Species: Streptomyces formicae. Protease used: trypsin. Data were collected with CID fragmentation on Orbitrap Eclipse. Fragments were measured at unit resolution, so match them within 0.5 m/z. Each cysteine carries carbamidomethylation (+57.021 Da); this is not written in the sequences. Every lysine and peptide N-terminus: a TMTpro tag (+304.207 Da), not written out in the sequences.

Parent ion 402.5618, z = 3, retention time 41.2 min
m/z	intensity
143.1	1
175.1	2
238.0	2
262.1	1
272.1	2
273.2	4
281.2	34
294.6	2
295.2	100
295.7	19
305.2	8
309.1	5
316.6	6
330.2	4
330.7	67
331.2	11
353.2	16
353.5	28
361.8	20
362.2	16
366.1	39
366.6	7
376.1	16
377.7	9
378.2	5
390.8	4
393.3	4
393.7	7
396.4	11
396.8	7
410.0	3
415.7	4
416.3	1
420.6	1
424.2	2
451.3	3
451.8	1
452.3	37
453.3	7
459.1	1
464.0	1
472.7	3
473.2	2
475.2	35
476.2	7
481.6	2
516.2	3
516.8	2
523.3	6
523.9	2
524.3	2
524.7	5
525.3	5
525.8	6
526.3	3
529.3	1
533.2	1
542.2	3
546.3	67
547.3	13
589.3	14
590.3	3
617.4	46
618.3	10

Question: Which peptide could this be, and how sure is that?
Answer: {"FHAAVNSR": "firm"}

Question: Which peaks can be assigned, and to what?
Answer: 295.2 b2²⁺, 546.3 y5, 330.7 b3²⁺, 617.4 y6, 366.1 b4²⁺, 452.3 b1, 475.2 y4, 376.1 y3, 589.3 b2, 547.3 y5 13C, 618.3 y6 13C, 377.7 y7²⁺, 476.2 y4 13C, 453.3 b1 13C, 415.7 b5²⁺, 590.3 b2 13C, 472.7 b6²⁺, 175.1 y1